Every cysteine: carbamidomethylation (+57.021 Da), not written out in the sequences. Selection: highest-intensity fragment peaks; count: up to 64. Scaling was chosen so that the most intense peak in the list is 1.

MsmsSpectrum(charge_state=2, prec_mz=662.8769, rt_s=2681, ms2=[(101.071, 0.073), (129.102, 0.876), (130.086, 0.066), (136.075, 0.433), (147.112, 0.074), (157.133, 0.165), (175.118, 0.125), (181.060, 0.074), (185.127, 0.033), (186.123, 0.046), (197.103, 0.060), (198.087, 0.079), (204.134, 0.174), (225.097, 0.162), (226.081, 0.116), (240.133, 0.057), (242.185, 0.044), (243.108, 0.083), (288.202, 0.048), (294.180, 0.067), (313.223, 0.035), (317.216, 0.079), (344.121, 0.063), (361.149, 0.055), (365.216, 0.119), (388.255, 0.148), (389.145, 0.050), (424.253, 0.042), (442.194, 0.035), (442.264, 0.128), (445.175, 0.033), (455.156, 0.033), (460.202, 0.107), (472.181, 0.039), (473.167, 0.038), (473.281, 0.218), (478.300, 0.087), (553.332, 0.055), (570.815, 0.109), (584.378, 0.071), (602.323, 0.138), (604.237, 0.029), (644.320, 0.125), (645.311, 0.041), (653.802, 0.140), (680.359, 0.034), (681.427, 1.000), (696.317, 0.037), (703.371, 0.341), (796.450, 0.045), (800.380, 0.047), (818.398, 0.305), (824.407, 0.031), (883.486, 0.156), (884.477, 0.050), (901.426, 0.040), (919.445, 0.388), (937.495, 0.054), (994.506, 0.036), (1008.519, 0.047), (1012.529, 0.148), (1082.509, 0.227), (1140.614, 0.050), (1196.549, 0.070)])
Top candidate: ALKESDPPVALGK, firm
Modifications: none; Calculated monoisotopic mass: 1323.7398 Da; Backbone bonds with an ion: 10 of 12; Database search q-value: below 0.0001; Protein: Protein disulfide-isomerase (MEDL_18638, A0A8S3RB33); Location: 83-95; Taxon: Mytilus edulis; Order not shown by the fragments: A1-L2, P8-V9
Annotation:
ion	m/z
y(1)-H2O	129.102
y(1)-NH3	130.086
y(1)	147.112
a(2)	157.133
b(2)	185.127
y(2)-H2O	186.123
y(2)	204.134
int PPV	294.180
b(3)	313.223
y(3)	317.216
int PPVA	365.216
y(4)	388.255
b(4)-H2O	424.253
b(4)	442.264
int KESD	460.202
int PPVAL	478.300
y(11)++	570.815
y(6)	584.378
b(6)	644.320
y(7)	681.427
y(8)	796.450
y(9)	883.486
b(9)	937.495
y(10)-H2O	994.506
y(10)	1012.529
y(11)	1140.614

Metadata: Sample origin: Mytilus edulis. Recorded for this sample: material: digestive gland mitochondria; extract: phosphoprotein enrichment; treatment: normoxic control. Proteolytic enzyme: trypsin. The peptides were measured on Q Exactive.